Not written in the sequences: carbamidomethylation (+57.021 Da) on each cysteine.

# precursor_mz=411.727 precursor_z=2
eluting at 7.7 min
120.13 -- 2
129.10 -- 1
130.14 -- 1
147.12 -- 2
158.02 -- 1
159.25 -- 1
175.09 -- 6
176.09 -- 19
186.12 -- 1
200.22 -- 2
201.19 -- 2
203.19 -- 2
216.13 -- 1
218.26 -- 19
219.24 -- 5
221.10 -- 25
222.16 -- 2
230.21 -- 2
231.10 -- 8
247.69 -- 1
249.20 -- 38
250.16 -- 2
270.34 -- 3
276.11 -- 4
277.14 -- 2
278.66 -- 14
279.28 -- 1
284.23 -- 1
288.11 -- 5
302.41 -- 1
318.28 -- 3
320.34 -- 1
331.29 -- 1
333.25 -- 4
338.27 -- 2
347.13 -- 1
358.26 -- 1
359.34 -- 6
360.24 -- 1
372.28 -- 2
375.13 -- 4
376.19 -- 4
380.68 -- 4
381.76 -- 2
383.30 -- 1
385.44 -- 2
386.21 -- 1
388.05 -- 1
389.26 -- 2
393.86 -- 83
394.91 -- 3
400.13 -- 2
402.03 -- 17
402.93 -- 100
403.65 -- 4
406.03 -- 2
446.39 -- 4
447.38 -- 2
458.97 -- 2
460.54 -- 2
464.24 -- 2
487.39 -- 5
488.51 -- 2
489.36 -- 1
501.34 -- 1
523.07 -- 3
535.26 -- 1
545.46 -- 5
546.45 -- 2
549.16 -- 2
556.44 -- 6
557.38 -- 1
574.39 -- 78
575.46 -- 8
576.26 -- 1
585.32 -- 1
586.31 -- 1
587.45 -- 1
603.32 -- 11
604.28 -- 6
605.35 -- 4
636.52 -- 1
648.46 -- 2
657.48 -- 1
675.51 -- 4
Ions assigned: 402.93 -> precursor-H2O(2+) | 574.39 -> y_5 | 249.20 -> b_2 | 221.10 -> a_2 | 278.66 -> y_5-H2O(2+) | 231.10 -> b_2-H2O | 575.46 -> y_5 M+1 | 175.09 -> y_1 | 359.34 -> y_3 | 556.44 -> y_5-H2O | 487.39 -> y_4 | 675.51 -> y_6 | 270.34 -> y_2-H2O | 318.28 -> b_3-H2O | 488.51 -> y_4 M+1 | 360.24 -> y_3 M+1
Top hit: FTSQALR
Confidence: high, 99%
PTMs: none | Elemental formula: C36H59N11O11 | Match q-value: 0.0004 | Protein's organism: Trypanosoma brucei | Observed mass: 821.439 Da | Stretches of unproven order: A5-L6

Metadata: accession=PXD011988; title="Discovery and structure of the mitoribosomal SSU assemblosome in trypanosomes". The sample originates from Trypanosoma brucei brucei TREU927. Sample conditions: strain: TREU927; material: affinity-purified mitoribosomal small subunit assembly intermediate. Protein digestion was performed with trypsin. The instrument in this experiment was LTQ Orbitrap Elite. Expect fragment mass errors of up to 0.5 m/z.